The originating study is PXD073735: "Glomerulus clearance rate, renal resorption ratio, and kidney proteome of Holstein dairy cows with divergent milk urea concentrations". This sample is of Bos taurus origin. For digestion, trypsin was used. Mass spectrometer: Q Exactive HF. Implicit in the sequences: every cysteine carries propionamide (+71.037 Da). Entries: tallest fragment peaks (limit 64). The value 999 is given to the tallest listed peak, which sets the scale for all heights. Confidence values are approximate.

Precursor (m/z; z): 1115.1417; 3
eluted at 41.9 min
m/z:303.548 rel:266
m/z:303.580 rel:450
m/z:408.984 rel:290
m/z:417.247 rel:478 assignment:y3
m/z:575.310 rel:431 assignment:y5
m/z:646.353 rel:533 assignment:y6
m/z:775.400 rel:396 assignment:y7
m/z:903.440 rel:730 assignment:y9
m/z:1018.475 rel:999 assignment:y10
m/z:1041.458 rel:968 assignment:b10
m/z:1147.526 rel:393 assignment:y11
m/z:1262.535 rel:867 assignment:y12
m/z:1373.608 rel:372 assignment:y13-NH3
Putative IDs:
  TAM(ox)STPHVAEPAENEQDEQDEN(deam)GAEASAELR (80%)
  TAMSTPH(ox)VAEPAENEQDEQDEN(deam)GAEASAELR (5%)
  none of these (15%)
The doubt is over which residue is modified.
Source protein: Moesin (MSN, Q2HJ49); Taxon: Bos taurus